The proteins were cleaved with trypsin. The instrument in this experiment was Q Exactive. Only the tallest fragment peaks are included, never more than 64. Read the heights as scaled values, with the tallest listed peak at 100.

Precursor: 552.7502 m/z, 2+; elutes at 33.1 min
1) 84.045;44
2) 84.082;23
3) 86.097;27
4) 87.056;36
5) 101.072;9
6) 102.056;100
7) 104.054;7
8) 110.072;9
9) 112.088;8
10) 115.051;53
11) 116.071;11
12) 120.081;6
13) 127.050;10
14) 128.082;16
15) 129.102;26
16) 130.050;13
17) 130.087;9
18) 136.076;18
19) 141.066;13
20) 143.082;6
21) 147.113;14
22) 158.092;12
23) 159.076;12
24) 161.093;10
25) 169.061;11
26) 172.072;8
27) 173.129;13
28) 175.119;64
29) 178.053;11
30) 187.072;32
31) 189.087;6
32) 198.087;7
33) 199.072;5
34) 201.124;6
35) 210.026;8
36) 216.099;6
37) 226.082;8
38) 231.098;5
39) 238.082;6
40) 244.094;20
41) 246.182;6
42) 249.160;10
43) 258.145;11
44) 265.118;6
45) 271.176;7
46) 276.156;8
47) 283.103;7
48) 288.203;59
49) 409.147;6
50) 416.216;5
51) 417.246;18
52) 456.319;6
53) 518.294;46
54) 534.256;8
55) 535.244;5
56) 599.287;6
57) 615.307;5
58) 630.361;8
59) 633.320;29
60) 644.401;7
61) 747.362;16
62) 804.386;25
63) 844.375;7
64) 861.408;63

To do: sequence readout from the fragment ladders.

At charge 2+, a precursor m/z of 552.7502 gives a neutral mass of 1103.486 Da.

y series, C-terminal end first, starting from the mass of water plus a proton (19.018):
y1 175.119: +156.101 = R
y2 288.203: +113.084 = L/I
y3 417.246: +129.043 = E
y4 518.294: +101.048 = T
y5 633.320: +115.026 = D
y6 747.362: +114.042 = N
y7 804.386: +57.024 = G
y8 861.408: +57.022 = G
Going from the last y ion to the whole peptide (MH+): 243.09 = a gap (could be D + Q, or E + N, or G + W, in either order)

b series (read from the N-terminus; start 1.007, a proton):
b 115.051: +114.044 = maybe N, or G + G
b 244.094: +129.043 = E

Partial sequence: [gap 114.044]EGGNDTELR. Each L may be isoleucine.

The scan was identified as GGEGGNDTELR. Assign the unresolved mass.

114.044 Da is GG, whose residues add up to 114.043.
The whole peptide comes to 1103.484 Da, against 1103.486 measured.

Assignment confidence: 0.99
Assigned peaks: 102.056: imm E, 175.119: y1, 861.408: y8, 288.203: y2, 115.051: b2, 518.294: y4, 84.045: imm E-H2O, 87.056: a2, 187.072: int GE, 633.320: y5, 86.097: imm L/I, 804.386: y7, 244.094: b3, 417.246: y3, 747.362: y6, 158.092: y1-NH3, 159.076: int GE-CO, 169.061: int GE-H2O, 112.088: imm R-NH3, 226.082: b3-H2O, 172.072: int GN, 271.176: y2-NH3, 283.103: b4-H2O, 844.375: y8-NH3, 216.099: a3, 615.307: y5-H2O, 231.098: int TE